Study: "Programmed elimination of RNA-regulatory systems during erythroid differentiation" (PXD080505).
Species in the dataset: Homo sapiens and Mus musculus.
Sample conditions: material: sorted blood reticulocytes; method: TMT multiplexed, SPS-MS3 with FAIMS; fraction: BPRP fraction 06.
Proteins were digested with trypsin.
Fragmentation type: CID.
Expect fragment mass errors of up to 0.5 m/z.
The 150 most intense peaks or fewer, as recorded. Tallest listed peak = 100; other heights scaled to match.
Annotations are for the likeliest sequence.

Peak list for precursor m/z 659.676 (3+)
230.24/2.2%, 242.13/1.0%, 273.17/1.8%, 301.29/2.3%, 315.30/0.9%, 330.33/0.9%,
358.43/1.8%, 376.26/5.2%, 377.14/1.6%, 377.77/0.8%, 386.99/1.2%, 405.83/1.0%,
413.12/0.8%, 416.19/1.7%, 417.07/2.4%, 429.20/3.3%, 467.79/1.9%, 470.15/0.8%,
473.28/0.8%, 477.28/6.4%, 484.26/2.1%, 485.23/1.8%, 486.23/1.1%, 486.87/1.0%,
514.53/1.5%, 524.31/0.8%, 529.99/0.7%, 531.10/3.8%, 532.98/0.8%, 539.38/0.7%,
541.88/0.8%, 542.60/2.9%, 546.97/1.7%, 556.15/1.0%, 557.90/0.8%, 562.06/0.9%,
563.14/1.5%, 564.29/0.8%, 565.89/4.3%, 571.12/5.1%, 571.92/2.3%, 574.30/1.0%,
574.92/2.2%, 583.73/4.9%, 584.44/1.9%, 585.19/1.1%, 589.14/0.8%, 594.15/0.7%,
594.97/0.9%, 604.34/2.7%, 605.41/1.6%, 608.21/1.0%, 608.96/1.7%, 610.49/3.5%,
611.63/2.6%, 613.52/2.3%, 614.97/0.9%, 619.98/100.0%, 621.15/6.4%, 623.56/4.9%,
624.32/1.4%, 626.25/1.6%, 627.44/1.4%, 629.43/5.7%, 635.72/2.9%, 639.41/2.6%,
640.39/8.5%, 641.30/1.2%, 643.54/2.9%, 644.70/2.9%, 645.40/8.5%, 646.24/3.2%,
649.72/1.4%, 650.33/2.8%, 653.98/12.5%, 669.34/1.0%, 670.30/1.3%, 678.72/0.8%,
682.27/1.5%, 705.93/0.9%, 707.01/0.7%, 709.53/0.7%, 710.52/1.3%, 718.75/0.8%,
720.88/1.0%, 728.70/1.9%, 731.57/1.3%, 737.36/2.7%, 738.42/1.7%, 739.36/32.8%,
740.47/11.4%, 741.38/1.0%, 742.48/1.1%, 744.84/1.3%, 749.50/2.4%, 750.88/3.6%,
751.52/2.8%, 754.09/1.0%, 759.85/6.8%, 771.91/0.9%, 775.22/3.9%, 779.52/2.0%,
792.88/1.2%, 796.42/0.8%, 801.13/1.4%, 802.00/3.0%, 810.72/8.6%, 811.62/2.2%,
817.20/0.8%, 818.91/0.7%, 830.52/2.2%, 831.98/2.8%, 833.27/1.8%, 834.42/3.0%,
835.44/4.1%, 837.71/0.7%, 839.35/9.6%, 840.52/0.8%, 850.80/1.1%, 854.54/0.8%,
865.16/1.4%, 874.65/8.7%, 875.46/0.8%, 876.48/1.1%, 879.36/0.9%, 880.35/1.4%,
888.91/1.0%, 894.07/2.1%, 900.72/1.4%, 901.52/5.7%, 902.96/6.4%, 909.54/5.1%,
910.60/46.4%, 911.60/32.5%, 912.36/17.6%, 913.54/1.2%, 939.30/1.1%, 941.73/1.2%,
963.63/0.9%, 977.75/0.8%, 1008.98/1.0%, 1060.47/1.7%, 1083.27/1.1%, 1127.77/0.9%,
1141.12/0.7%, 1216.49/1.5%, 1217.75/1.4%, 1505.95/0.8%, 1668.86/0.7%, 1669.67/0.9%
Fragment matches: 376.26 = y1, 477.28 = y2, 640.39 = y3, 739.36 = y4, 531.10 = y7^2+, 810.72 = y12^2+, 839.35 = y13^2+, 301.29 = b1, 429.20 = b3, 619.98 = b10^2+, 750.88 = b12^2+, 645.40 = y9-18^2+, 653.98 = precursor-18^3+, 377.14 = y1 M+1, 641.30 = y3 M+1, 740.47 = y4 M+1
Peptide: (tmt)-AGALQC(cam)SPSDVYTK(tmt) plus a sodium ion in place of a proton (+21.982 Da), site not determined 0.90
Organism: Mus musculus | Measured neutral mass: 1976.006 Da